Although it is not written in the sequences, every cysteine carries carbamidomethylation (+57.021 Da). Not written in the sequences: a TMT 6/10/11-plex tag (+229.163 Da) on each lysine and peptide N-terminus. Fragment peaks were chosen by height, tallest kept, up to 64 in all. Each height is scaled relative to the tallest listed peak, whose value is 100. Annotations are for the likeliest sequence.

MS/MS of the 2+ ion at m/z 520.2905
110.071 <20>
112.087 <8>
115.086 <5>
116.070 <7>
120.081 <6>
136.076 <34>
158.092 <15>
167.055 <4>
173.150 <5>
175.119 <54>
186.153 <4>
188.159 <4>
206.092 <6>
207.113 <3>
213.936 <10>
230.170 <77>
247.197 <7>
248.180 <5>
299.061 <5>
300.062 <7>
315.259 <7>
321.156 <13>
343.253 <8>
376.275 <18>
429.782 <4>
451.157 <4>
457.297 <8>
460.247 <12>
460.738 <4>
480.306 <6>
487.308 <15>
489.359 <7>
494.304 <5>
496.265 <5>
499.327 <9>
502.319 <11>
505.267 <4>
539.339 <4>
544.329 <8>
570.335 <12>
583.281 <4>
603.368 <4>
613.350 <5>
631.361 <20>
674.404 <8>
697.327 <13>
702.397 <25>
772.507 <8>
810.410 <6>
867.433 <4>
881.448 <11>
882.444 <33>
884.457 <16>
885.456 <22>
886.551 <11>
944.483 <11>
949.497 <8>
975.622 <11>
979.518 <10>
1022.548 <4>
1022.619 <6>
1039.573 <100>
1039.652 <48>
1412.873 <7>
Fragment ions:
175.12 → y(1)
583.28 → y(5)
697.33 → y(6)
343.25 → b(1)
457.30 → b(2)
544.33 → b(3)
631.36 → b(4)
702.40 → b(5)
158.09 → y(1)-NH3
321.16 → y(2)-NH3
613.35 → b(4)-H2O
315.26 → a(1)
603.37 → a(4)
674.40 → a(5)
1039.57 → precursor
112.09 → Imm-R-NH3
136.08 → Imm-Y
230.17 → whole tag
ID: INSSAYR 0.98
Modifications: only the fixed ones
Precursor mass error: +0.3 ppm
Cleavages seen: 6 of 6
From protein: Ferroptosis suppressor protein 1 (AIFM2, Q9BRQ8)
Location: 247-253
Precursor neutral mass: 1038.566 Da
Order not fixed by the main ion series: none

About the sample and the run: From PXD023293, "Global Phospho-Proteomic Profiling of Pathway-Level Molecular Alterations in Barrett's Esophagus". Species: Homo sapiens. Conditions of this sample: material: esophageal biopsy; multiplexed: Barrett's esophagus, paired adjacent normal and non-Barrett's control biopsies. For digestion, trypsin was used. Acquisition instrument: Q Exactive HF-X. Fragment m/z values are singly charged equivalents where a charge could be assigned, and as recorded otherwise.